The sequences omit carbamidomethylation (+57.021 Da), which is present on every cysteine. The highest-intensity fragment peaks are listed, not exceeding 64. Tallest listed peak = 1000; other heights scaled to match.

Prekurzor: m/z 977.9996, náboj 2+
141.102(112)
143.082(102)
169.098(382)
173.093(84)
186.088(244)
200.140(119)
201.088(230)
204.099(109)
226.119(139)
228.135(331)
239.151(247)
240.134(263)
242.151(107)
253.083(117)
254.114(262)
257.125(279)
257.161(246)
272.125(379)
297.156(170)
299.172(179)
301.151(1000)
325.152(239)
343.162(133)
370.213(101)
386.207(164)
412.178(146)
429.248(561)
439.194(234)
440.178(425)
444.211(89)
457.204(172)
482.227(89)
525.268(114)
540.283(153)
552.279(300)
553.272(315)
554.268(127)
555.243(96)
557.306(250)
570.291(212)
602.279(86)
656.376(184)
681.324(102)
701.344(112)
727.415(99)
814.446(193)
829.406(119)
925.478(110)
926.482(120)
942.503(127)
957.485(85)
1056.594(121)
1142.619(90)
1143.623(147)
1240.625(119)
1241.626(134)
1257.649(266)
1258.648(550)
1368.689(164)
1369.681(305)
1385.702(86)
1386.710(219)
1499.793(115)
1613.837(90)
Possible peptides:
* EAAANLQN[Deamidated]SIQSAVQKPAN, 98%
PTMs: deamidation on N8
Molecular formula: C81H135N25O31
Monoisotopic mass: 1953.9756 Da
Explained intensity: 70%
Cleavages seen: 15 of 18
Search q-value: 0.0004
Observed mass: 1953.985 Da
Fragment matches: 301.151 y3, 429.248 y4, 440.178 b5-NH3, 169.098 internal PA, 272.125 b3, 228.135 internal NL, 552.279 b6-H2O, 257.125 internal AAN, 1257.649 y12, 254.114 b3-H2O, 557.306 y5, 257.161 internal QK, 186.088 y2-H2O, 325.152 b4-H2O, 439.194 b5-H2O, 201.088 b2, 570.291 b6, 814.446 y8, 656.376 y6, 299.172 internal ANL, 457.204 b5, 1368.689 y13-NH3, 386.207 internal QSAV, 540.283 y5-NH3, 1241.626 y12-NH3+i, 343.162 b4, 942.503 y9, 926.482 y9-NH3+i, 1240.625 y12-NH3, 200.140 internal NL-CO, 141.102 internal PA-CO, 925.478 y9-NH3, 204.099 y2, 242.151 internal LQ, 143.082 internal AA, 681.324 b7-NH3, 370.213 internal AANL, 727.415 y7, 1142.619 y11, 444.211 internal LQN[Deamidated]S, 1385.702 y13, 173.093 a2

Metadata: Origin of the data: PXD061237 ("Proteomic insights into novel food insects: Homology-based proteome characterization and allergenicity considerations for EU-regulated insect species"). Dried whole insects milled to powder; heterogeneous phase digestion with trypsin after TCEP reduction and IAA alkylation; nano-HPLC C18 (short 12 min or long 92 min gradient), Q Exactive DDA top 10. Digestion: trypsin. The instrument used was Q Exactive HF.